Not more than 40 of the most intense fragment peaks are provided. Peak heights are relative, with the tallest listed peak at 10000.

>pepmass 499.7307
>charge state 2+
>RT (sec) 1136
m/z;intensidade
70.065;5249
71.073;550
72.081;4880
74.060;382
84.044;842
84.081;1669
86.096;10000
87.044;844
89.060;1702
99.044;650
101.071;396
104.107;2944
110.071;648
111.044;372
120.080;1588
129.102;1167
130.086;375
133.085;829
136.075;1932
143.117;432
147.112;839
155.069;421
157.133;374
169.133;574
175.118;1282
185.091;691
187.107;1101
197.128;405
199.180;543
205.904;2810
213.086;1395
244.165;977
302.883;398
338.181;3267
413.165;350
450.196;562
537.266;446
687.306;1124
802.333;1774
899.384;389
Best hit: VPDFSDYR
Probability correct: 0.99
Other candidates: n/a
Formula: C45H63N11O15; Bonds covered: 5 of 7; Taxon: Mus musculus; Precursor neutral mass: 997.447 Da; Order not fixed by the main ion series: F4-D6
Peaks accounted for: {"y1 +R": 175.12, "y2 +Y": 338.18, "y5 +FSD": 687.31, "y6 +D": 802.33, "y7 +P": 899.38, "y7++": 450.20, "b2 +VP": 197.13, "a2": 169.13, "int PD-CO": 185.09, "int PD": 213.09, "imm P": 70.07, "imm V": 72.08, "imm F": 120.08, "imm Y": 136.08}

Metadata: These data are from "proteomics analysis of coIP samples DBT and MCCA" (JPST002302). Taxonomy: Mus musculus. Experimental condition: treatment: anti-DBT antibody pull-down. Protease used: trypsin. The spectra come from Q Exactive, and fragmentation was by HCD.